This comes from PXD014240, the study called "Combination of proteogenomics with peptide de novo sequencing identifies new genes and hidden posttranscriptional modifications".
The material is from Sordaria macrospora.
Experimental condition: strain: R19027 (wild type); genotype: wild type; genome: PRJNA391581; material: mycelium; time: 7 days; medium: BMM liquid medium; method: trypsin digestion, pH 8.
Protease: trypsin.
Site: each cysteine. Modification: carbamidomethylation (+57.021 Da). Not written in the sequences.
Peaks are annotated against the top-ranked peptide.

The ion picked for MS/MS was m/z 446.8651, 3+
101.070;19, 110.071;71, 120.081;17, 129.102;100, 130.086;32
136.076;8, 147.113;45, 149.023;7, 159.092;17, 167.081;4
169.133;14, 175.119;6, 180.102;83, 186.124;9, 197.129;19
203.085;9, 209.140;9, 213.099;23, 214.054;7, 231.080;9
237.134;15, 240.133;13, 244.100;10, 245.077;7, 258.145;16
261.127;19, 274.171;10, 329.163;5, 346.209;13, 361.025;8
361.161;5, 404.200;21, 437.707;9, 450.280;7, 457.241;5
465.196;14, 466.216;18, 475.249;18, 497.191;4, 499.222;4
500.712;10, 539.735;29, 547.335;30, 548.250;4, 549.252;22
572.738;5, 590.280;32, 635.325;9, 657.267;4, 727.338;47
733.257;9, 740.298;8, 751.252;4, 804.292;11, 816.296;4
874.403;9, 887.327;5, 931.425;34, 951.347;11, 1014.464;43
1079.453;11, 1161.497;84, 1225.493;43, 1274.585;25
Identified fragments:
- 147.113: y1 +K
- 346.209: y3 +AQ
- 475.249: y4 +E
- 590.280: y5 +D
- 727.338: y6 +H
- 874.403: y7 +F
- 437.707: y7++
- 931.425: y8 +G
- 466.216: y8++
- 539.735: y9++ +M[+15.9949]
- 1225.493: y10 +M[+15.9949]
- 261.127: b2 +LM[+15.9949]
- 497.191: b8++
- 129.102: y1-H2O
- 130.086: y1-NH3
- 258.145: y2-NH3
- 457.241: y4-H2O
- 1014.464: y9-CH4SO
- 1161.497: y10-CH4SO
- 197.129: b2-CH4SO
- 548.250: b5-CH4SO
- 101.070: imm. Q
- 110.071: imm. H
- 120.081: imm. F
Candidate sequences:
1) LM[+15.9949]M[+15.9949]GFHDEAQK: 99%
Modifications: oxidation on M2 and oxidation on M3 | Share of listed intensity explained: 60% | Backbone bonds with an ion: 9 of 10 | Neutral mass: 1337.573 Da